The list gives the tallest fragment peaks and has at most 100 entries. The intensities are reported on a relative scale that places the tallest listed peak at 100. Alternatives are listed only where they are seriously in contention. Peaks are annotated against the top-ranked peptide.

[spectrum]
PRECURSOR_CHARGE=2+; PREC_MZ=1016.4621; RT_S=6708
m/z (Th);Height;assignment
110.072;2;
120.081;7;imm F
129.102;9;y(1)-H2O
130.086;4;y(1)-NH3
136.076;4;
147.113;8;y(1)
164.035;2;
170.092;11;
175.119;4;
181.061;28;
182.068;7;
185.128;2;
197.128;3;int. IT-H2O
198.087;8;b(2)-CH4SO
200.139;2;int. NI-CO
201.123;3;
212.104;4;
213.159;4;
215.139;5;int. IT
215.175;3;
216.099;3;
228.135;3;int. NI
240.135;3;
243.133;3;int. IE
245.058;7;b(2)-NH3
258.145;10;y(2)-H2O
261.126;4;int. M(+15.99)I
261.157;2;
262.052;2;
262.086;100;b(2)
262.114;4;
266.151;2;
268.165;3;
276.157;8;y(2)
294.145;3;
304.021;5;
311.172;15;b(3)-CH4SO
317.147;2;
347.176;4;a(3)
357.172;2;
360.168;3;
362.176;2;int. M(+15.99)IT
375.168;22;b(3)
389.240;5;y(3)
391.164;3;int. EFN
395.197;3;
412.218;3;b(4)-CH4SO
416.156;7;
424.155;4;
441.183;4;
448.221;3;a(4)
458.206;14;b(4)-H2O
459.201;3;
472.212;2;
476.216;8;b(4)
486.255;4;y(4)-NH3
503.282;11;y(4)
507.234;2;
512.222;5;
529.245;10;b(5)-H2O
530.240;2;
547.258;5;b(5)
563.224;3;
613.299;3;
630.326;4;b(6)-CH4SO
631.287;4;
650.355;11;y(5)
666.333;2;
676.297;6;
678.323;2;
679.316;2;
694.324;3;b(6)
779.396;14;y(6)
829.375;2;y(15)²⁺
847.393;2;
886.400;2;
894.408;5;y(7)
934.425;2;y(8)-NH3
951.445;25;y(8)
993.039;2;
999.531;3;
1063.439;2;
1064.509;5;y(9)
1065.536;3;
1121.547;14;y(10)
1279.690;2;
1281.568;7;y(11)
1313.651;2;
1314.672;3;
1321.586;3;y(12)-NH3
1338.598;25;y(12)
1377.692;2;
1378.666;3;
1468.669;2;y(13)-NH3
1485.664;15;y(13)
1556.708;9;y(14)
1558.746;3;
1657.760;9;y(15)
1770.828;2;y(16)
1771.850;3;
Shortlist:
1. NM(+15.99)ITAFGC(+57.02)GIGDEFNIEK (very strong, 99%)
Modifications: oxidation on M2 and carbamidomethylation on C8; Calculated monoisotopic mass: 2030.9078 Da; Mass error: +0.9 ppm; Protein: DNA gyrase subunit B (gyrB, A0AAI8QI99); Location: 466-483; Organism: Helicobacter cinaedi; Order not fixed by the main ion series: N1-M2

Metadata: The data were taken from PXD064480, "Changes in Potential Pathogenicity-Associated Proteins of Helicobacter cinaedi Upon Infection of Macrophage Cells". The biological source of the sample is Helicobacter cinaedi CCUG 18818 = ATCC BAA-847. The digestion used trypsin. For these measurements the instrument was Q Exactive HF.